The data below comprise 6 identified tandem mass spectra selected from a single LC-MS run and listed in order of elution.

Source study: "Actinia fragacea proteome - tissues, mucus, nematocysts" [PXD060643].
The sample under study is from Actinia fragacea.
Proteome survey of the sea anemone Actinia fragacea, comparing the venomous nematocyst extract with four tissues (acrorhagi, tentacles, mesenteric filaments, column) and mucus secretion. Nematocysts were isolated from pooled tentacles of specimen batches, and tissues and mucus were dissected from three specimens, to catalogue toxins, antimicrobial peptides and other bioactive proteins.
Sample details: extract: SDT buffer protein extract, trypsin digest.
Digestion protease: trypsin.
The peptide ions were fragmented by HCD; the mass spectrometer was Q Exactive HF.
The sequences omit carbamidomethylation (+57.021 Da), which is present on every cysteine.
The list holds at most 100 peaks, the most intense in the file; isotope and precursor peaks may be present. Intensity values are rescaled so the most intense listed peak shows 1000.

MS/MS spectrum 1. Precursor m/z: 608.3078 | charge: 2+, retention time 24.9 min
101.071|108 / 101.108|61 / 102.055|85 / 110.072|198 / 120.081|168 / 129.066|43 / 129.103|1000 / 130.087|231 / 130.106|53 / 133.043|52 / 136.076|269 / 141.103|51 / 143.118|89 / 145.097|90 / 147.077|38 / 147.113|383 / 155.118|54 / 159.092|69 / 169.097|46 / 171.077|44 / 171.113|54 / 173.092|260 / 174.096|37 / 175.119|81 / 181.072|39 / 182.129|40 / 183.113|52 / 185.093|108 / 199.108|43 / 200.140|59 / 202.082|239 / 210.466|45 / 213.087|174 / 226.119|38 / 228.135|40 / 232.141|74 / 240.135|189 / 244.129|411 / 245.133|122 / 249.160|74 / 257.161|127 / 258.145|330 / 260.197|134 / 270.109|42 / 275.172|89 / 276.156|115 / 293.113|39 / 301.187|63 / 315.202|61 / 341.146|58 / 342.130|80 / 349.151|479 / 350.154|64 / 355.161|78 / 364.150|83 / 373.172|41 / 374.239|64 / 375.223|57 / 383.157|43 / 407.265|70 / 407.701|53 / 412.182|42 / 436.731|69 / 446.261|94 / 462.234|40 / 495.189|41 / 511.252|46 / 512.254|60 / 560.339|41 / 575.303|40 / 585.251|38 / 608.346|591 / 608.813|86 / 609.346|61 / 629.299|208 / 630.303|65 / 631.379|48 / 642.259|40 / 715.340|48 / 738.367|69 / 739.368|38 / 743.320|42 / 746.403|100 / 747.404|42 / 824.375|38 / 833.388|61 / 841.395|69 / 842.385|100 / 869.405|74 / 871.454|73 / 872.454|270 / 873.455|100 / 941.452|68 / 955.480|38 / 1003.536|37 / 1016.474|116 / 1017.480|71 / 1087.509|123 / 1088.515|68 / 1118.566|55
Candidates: {"KAFMYEAVEK": "confident, 99%"}
Error: +0.4 ppm
Peaks accounted for: y1-18 = 129.103; y1 = 147.113; y2-18 = 258.145; Y immonium = 136.076; y1-17 = 130.087; F immonium = 120.081; y9 = 1087.509; y8 = 1016.474; y2 = 276.156; y4 = 446.261; E immonium = 102.055; int. YEA = 364.150; y7 = 869.405; y8 13C = 1017.480; b7 = 841.395; y6 = 738.367; y9 13C = 1088.515; int. AFM = 350.154; a1 = 101.108; b2 = 200.140; y3 = 375.223; y1-18 13C = 130.106; b2-17 = 183.113; int. MYEA = 495.189; y5 = 575.303; b2-18 = 182.129; y6 13C = 739.368

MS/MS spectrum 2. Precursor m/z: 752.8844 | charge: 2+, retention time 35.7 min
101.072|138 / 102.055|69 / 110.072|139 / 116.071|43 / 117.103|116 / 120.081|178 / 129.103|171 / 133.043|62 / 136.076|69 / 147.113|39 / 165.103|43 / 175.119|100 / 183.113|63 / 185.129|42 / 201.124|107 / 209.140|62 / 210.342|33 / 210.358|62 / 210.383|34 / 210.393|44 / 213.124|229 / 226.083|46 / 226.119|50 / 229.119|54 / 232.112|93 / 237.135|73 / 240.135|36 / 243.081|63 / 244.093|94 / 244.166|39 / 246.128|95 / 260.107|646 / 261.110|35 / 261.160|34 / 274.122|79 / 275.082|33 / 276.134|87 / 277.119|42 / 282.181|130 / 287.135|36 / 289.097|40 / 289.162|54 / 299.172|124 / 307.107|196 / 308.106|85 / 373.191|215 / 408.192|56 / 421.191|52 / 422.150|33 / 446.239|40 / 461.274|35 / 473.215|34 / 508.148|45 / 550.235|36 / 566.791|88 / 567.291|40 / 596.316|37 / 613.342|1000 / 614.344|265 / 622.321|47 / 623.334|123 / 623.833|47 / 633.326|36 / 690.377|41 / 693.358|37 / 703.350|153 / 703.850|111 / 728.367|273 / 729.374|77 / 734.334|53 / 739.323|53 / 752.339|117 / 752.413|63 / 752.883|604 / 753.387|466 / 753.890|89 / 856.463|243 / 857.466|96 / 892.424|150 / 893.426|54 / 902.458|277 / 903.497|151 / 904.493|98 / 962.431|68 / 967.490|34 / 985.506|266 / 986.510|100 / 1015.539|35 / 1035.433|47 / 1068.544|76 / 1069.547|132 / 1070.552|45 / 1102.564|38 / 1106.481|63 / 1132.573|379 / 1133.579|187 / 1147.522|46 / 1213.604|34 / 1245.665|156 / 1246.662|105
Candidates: {"VCIFEKDPNLGGR": "confident, 99%"}
Error: +2.6 ppm
Peaks accounted for: y6 = 613.342; b2 = 260.107; precursor^2 = 752.883; precursor^2 13C = 753.387; y10 = 1132.573; y7 = 728.367; y9 = 985.506; y6 13C = 614.344; y8 = 856.463; b3 = 373.191; y10 13C = 1133.579; F immonium = 120.081; y11 = 1245.665; y12^2 = 703.350; b7 = 892.424; y11^2 = 623.334; y12^2 13C = 703.850; y11 13C = 1246.662; y1 = 175.119; y9 13C = 986.510; y8 13C = 857.466; int. CI-28 = 246.128; a2 = 232.112; precursor^2 13C2 = 753.890; y10^2 = 566.791; int. CI = 274.122; y7 13C = 729.374; E immonium = 102.055; C(cam) immonium = 133.043; b7 13C = 893.426; y3 = 289.162; int. CIF = 421.191; y11^2 13C = 623.833; int. FE = 277.119; y10^2 13C = 567.291; y6-17 = 596.316; int. CIFE = 550.235; b2 13C = 261.110; y9-18 = 967.490; int. IF = 261.160

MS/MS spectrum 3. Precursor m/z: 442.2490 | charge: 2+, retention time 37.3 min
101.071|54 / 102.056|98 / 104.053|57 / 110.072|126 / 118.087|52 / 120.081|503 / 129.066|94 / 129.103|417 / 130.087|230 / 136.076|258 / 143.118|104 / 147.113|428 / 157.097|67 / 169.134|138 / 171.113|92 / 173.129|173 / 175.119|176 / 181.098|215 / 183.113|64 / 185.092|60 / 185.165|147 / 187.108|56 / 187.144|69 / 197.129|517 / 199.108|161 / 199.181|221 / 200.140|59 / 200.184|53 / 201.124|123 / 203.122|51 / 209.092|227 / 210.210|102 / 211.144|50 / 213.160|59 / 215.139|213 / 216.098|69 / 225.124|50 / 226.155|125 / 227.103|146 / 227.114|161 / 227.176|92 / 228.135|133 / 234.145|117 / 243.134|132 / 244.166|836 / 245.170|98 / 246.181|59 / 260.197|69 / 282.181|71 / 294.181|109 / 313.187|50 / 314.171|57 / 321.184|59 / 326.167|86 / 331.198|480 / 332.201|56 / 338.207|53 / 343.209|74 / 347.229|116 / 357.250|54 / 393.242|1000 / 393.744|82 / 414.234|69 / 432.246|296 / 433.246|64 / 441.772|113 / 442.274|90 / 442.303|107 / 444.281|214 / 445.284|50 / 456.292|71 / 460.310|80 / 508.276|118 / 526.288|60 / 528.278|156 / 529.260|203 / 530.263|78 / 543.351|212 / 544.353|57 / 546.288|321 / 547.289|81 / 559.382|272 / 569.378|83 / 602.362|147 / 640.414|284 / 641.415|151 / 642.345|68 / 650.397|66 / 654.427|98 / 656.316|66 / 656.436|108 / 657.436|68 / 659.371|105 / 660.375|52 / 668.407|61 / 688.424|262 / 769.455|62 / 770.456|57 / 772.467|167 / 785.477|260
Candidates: {"[Gln->pyro-Glu]-QILNTPSK": "confident, 99%"}
Error: +2.7 ppm
Peaks accounted for: a2 = 197.129; y3 = 331.198; y1 = 147.113; y1-18 = 129.103; y5 = 546.288; y4 = 432.246; y1-17 = 130.087; y5-17 = 529.260; y5-18 = 528.278; y2 = 234.145; y6 = 659.371; y5 13C = 547.289; y5-17 13C = 530.263; y4-18 = 414.234; y6-17 = 642.345; y4 13C = 433.246; b3-17 = 321.184; y3-17 = 314.171; y3 13C = 332.201; Q immonium = 101.071; b3 = 338.207; y6 13C = 660.375; b2 = 225.124; y3-18 = 313.187

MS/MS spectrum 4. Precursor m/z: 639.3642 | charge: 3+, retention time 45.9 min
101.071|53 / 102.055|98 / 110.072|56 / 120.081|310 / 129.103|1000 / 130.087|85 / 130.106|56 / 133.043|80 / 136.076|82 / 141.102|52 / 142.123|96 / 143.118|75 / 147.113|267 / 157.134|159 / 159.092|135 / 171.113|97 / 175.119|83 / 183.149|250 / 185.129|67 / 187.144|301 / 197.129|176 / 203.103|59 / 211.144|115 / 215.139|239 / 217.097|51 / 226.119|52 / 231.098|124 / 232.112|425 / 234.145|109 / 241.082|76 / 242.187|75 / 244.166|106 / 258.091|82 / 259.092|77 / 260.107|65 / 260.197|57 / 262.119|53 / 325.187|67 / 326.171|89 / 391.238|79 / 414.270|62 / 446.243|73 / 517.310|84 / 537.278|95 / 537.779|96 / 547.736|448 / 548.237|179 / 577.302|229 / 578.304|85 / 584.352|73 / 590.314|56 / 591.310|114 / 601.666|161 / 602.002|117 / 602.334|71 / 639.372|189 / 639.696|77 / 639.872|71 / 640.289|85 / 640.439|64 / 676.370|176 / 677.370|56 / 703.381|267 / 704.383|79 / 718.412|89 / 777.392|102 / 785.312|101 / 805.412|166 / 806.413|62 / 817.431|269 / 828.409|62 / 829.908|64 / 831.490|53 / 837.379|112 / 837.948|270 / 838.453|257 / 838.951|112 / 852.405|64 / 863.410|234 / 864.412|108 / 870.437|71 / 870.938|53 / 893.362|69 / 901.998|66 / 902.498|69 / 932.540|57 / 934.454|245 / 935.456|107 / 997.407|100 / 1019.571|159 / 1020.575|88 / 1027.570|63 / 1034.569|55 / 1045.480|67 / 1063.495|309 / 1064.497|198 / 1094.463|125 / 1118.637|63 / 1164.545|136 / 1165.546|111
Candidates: {"IKGLEEQVSTLKDQLSK": "fairly confident, 90%"}
Error: +4.3 ppm
Peaks accounted for: y1-18 = 129.103; y15^2 = 837.948; y1 = 147.113; y15^2 13C = 838.453; y16^3 = 601.666; y9 = 1019.571; y16^3 13C = 602.002; y15^2 13C2 = 838.951; y2 = 234.145; E immonium = 102.055; y6 = 718.412; y9 13C = 1020.575; y1-17 = 130.087; b2 = 242.187; y16^3 13C2 = 602.334; y16^2 13C = 902.498; y16^2 = 901.998; y10 = 1118.637; y8 = 932.540; y1-18 13C = 130.106; y5 = 590.314; y7 = 831.490; Q immonium = 101.071; b3-18^2 = 141.102

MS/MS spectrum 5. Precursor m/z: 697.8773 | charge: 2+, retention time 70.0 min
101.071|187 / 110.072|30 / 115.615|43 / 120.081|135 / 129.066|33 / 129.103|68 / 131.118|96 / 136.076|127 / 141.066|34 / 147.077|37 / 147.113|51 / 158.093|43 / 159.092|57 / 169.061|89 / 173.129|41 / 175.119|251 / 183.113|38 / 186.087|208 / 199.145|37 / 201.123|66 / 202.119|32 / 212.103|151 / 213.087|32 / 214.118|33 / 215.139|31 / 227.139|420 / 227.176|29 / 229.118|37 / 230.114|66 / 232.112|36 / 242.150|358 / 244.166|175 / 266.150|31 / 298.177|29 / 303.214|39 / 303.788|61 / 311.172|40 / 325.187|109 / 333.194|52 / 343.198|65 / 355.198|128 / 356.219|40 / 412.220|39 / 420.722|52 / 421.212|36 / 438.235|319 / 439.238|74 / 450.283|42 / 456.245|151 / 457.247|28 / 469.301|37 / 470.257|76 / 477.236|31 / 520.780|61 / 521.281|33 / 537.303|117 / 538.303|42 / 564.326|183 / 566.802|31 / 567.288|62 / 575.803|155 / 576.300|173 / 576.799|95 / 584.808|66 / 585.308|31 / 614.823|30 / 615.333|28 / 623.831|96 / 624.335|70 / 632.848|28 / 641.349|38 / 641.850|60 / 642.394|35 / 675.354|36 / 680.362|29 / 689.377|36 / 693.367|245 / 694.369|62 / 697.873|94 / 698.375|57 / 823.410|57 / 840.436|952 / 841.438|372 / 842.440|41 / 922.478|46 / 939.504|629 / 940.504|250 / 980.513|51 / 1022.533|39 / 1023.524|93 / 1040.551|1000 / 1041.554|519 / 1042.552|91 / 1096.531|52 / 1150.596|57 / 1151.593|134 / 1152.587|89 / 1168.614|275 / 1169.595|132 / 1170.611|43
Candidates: {"[Acetyl]-ALQTVFENFKR": "confident, 99%"}
Error: +3.3 ppm
Peaks accounted for: y8 = 1040.551; y6 = 840.436; y7 = 939.504; y8 13C = 1041.554; b2 = 227.139; y6 13C = 841.438; int. LQ = 242.150; b4-18 = 438.235; y9 = 1168.614; y1 = 175.119; y7 13C = 940.504; y5 = 693.367; Q immonium = 101.071; y4 = 564.326; y9-17^2 = 576.300; y9-18^2 = 575.803; int. QT-18 = 212.103; b4 = 456.245; F immonium = 120.081; y9-17 = 1151.593; b3 = 355.198; b5-18 = 537.303; int. LQT-18 = 325.187; y9-17^2 13C = 576.799; precursor^2 = 697.873; y8-17 = 1023.524; y8 13C2 = 1042.552; y9-17 13C = 1152.587; y7^2 = 470.257; b4-18 13C = 439.238; y9^2 = 584.808; int. QT = 230.114; int. TV = 201.123; int. LQT = 343.198; y5 13C = 694.369; y8^2 = 520.780; y9-18 = 1150.596; precursor^2 13C = 698.375; y6-17 = 823.410; y6^2 = 420.722; y7-17 = 922.478; y1-17 = 158.093; b5-18 13C = 538.303; y3 = 450.283; y6 13C2 = 842.440; int. TV-28 = 173.129; y2 = 303.214; y8-18 = 1022.533; int. TV-18 = 183.113; y10^2 = 641.349; a2 = 199.145; y5-18 = 675.354; y8^2 13C = 521.281; int. QT-28 = 202.119; int. TVFE = 477.236; y9^2 13C = 585.308; b4 13C = 457.247

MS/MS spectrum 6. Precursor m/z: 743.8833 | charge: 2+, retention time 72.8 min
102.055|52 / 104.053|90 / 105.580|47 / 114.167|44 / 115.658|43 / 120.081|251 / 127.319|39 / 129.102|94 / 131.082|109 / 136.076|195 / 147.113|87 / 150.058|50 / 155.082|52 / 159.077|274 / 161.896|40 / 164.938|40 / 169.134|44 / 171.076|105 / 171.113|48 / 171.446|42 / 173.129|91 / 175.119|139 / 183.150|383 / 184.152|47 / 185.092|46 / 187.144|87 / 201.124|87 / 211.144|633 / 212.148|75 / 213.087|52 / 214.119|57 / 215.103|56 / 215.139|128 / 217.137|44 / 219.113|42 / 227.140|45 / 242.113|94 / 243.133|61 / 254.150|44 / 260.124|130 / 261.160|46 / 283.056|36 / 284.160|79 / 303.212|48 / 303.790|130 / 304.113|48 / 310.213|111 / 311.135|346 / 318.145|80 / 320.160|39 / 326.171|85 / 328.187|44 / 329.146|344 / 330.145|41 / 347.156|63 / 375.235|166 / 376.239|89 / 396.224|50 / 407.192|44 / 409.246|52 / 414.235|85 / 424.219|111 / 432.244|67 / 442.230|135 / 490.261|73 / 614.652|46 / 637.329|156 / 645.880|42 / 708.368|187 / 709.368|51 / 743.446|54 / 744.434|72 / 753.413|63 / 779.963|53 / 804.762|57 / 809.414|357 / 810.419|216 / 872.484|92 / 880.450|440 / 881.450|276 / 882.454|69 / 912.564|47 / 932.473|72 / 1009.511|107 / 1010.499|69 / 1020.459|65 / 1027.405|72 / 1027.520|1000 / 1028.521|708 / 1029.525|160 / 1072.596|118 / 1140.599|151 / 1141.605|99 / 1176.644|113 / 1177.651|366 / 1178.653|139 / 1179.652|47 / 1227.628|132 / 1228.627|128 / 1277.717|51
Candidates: {"SATSIFATAFDLSR": "confident, 99%"}
Error: +3.8 ppm
Peaks accounted for: y9 = 1027.520; y9 13C = 1028.521; y8 = 880.450; y7 = 809.414; b4-18 = 329.146; y8 13C = 881.450; b2 = 159.077; F immonium = 120.081; y7 13C = 810.419; y6 = 708.368; y3 = 375.235; y9 13C2 = 1029.525; y5 = 637.329; y10 = 1140.599; y1 = 175.119; b5-18 = 442.230; y11 = 1227.628; b3 = 260.124; y11 13C = 1228.627; a2 = 131.082; y9-18 = 1009.511; y10 13C = 1141.605; b3-18 = 242.113; int. SI-28 = 173.129; y3 13C = 376.239; int. SI = 201.124; y4 = 490.261; y8 13C2 = 882.454; y9-17 = 1010.499; b4 = 347.156; y6 13C = 709.368; int. IF = 261.160; int. FA = 219.113; int. FAT = 320.160